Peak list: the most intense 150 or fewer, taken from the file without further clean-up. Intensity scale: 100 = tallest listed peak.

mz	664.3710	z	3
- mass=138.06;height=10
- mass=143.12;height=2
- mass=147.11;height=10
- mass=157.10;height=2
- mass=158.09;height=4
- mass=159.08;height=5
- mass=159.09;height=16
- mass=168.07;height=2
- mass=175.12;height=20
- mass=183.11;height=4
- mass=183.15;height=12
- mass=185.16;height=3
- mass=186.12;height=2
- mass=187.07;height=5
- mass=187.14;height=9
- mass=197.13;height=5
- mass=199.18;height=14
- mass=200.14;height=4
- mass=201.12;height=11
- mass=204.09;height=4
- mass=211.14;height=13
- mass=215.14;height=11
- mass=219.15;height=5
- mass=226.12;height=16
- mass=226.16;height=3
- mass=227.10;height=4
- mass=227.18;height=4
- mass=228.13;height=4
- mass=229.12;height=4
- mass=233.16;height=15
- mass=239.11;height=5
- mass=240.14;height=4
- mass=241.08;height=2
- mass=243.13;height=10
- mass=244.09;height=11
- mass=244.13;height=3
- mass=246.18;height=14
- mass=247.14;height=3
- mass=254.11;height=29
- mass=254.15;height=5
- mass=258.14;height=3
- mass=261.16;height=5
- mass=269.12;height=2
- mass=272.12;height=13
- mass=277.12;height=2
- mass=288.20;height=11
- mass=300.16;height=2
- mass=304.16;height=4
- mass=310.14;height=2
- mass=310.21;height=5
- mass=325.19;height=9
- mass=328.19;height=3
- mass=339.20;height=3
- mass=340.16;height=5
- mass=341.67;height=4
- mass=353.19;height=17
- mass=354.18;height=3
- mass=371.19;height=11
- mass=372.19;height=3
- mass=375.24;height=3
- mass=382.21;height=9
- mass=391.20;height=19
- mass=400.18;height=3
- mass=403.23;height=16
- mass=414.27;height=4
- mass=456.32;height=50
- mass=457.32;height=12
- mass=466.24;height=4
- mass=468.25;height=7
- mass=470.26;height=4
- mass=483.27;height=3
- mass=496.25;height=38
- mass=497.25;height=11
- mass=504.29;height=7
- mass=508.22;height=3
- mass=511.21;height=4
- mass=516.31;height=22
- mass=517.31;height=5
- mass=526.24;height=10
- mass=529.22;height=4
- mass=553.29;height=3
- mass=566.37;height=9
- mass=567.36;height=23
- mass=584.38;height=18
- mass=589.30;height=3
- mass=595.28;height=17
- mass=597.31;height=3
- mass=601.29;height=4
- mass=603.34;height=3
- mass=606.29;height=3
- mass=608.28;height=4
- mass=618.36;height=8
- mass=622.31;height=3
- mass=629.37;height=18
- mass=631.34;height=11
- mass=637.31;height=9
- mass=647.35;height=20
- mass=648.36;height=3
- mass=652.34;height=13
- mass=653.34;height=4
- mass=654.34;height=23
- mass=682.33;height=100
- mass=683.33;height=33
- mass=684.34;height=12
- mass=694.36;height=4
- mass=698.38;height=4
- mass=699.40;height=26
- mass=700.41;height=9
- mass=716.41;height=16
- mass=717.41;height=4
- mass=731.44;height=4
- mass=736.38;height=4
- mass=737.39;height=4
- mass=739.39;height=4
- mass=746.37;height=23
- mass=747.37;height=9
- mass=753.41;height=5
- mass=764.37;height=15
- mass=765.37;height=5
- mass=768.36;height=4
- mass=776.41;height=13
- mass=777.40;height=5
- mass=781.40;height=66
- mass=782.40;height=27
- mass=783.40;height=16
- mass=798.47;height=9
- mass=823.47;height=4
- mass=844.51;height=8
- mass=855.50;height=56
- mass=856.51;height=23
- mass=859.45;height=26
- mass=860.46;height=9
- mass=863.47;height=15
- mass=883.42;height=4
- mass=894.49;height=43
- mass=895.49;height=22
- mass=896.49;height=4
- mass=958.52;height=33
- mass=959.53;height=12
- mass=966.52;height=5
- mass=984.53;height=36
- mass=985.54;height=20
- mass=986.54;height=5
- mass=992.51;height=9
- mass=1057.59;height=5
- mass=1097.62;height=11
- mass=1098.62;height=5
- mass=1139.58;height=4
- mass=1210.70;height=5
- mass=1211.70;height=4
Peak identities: 147.11 [y1+], 246.18 [y2+], 456.32 [y4+], 584.38 [y5+], 699.40 [y6+], 798.47 [y7+], 855.50 [y8+], 984.53 [y9+], 1097.62 [y10+], 1210.70 [y11+], 157.10 [b1+], 254.15 [b2+], 325.19 [b3+], 382.21 [b4+], 496.25 [b5+], 682.33 [b6+], 781.40 [b7+], 894.49 [b8+], 567.36 [y5-NH3+], 966.52 [y9-H2O+], 764.37 [b7-NH3+], 226.16 [a2+], 654.34 [a6+], 753.41 [a7+], 159.08 [internal EG-CO], 183.15 [internal PI-CO], 187.07 [internal EG], 199.18 [internal LI-CO], 211.14 [internal PI], 215.14 [internal IE-CO], 226.12 [internal QP], 227.18 [internal LI], 243.13 [internal IE], 244.09 [internal DQ], 272.12 [internal GVD], 300.16 [internal IEG], 310.21 [internal PIV], 339.20 [internal QPI], 340.16 [internal PAGN], 400.18 [internal GVDQ], 526.24 [internal PAGNW], 159.09 [W immonium], 457.32 [y4+ M+1], 497.25 [b5+ M+1], 683.33 [b6+ M+1], 684.34 [b6+ M+2], 700.41 [y6+ M+1], 765.37 [b7-NH3+ M+1], 782.40 [b7+ M+1], 856.51 [y8+ M+1], 895.49 [b8+ M+1], 896.49 [b8+ M+2], 985.54 [y9+ M+1], 986.54 [y9+ M+2], 1098.62 [y10+ M+1], 1211.70 [y11+ M+1]
Shortlist:
1. [+57.0215]-VPAGNWVLIEGVDQPIVK (prob. 75%)
Precursor neutral mass: 1990.091 Da

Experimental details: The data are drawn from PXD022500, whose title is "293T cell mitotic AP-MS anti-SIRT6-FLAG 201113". Organism: Homo sapiens. The sample: strain: HEK293T; material: cells; treatment: paclitaxel (mitotic arrest); time: mitosis; medium: DMEM with 10% fetal bovine serum; extract: anti-FLAG immunoprecipitation, in-gel digest. The enzyme used for digestion was trypsin. Instrument: Q Exactive HF (fragmentation by HCD).